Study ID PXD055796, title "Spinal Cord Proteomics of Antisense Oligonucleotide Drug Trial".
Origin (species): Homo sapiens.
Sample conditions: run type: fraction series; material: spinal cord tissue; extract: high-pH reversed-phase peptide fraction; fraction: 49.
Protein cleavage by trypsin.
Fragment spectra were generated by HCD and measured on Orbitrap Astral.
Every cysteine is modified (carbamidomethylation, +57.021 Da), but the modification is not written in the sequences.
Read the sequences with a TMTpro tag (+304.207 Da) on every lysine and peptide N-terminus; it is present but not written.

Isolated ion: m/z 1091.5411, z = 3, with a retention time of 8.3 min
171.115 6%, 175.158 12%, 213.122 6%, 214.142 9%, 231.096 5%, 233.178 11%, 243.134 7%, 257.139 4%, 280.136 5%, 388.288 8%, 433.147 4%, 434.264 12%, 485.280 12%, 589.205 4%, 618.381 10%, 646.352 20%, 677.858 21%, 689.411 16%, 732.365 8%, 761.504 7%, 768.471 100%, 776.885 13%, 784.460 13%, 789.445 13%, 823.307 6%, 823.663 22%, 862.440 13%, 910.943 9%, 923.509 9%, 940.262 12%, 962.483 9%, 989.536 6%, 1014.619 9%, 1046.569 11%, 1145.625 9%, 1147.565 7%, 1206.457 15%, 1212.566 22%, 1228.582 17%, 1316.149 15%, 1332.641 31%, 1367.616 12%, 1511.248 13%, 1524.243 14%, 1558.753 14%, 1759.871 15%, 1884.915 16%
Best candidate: ELAAEVEVQDGPNEDGEMFM[+15.9949]RPGK, 55%; or ELAAEVEVQDGPNEDGEM[+15.9949]FMRPGK, 35%
The site of the modification is ambiguous.
Protein: Cytochrome c1, heme protein, mitochondrial (CYC1, P08574); Species: Homo sapiens; Neutral mass: 3271.601 Da
Fragment assignments (best match):
171.115 6% (?), 175.158 12% (?), 213.122 6% (?), 214.142 9% (?), 231.096 5% (?), 233.178 11% (?), 243.134 7% (?), 257.139 4% (?), 280.136 5% (?), 388.288 8% (?), 433.147 4% (?), 434.264 12% (b1), 485.280 12% (?), 589.205 4% (?), 618.381 10% (b3), 646.352 20% (?), 677.858 21% (y9-18^2), 689.411 16% (b4), 732.365 8% (?), 761.504 7% (y4), 768.471 100% (?), 776.885 13% (?), 784.460 13% (?), 789.445 13% (?), 823.307 6% (?), 823.663 22% (?), 862.440 13% (?), 910.943 9% (?), 923.509 9% (?), 940.262 12% (?), 962.483 9% (?), 989.536 6% (?), 1014.619 9% (?), 1046.569 11% (b7), 1145.625 9% (b8), 1147.565 7% (?), 1206.457 15% (?), 1212.566 22% (?), 1228.582 17% (?), 1316.149 15% (?), 1332.641 31% (?), 1367.616 12% (?), 1511.248 13% (?), 1524.243 14% (?), 1558.753 14% (?), 1759.871 15% (?), 1884.915 16% (y14)